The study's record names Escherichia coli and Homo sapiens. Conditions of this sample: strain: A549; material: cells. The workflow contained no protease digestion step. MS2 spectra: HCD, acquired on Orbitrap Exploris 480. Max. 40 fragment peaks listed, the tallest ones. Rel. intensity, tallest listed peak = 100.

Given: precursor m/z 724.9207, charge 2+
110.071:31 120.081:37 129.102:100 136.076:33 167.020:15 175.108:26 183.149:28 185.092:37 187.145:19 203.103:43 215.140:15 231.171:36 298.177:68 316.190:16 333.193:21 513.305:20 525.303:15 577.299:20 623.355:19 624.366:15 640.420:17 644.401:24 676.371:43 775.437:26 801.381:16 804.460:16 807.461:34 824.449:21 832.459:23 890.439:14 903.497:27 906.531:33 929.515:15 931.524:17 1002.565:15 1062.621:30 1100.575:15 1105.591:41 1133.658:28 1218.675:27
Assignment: TTIAGVVYKDGIVL
Conf.: 0.99
PTMs: none; Elemental formula: C67H113N15O20; Theoretical neutral mass: 1447.8286 Da; Share of listed intensity explained: 49%; Backbone bonds with an ion: 8 of 13; Protein: Proteasome subunit beta type-7 (PSMB7, Q99436); Species: Homo sapiens; Residues whose order the peaks leave open: G5-V6, K9-G11, V13-L14
Annotation: b3-18 (298.177), b2 (203.103), b11 (1105.591), b2-18 (185.092), y2 (231.171), y7 (807.461), y8 (906.531), imm(Y) (136.076), y10 (1062.621), y11 (1133.658), b12 (1218.675), a2 (175.108), y6 (644.401), int. TI-28 (187.145), b3 (316.190), int. TI (215.140), b6-18 (525.303), b7-18 (624.366)